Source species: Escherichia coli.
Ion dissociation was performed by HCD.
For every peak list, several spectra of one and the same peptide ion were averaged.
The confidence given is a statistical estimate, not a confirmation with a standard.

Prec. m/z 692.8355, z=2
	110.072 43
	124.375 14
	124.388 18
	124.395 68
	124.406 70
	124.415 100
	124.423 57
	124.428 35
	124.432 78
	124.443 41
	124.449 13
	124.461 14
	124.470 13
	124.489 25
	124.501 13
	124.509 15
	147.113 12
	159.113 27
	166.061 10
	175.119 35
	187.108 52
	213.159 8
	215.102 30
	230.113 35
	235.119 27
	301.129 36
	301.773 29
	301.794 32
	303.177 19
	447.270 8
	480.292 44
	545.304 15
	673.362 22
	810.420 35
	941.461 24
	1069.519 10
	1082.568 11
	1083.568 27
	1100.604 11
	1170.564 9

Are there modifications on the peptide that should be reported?
No, none to report.

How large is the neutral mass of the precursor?
The value is 1383.656 Da, the product of (m/z − 1.00728) and 2.

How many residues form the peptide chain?
The peptide has 12 residues.

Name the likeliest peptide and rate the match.
DVTQMHQLEGAR
ID confidence: 99%
Other candidates: none

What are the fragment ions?
a2	187.108
imm. H	110.072
y7	810.420
y1	175.119
b2	215.102
y8	941.461
y6	673.362
y3	303.177
y5	545.304
y9	1069.519
y10	1170.564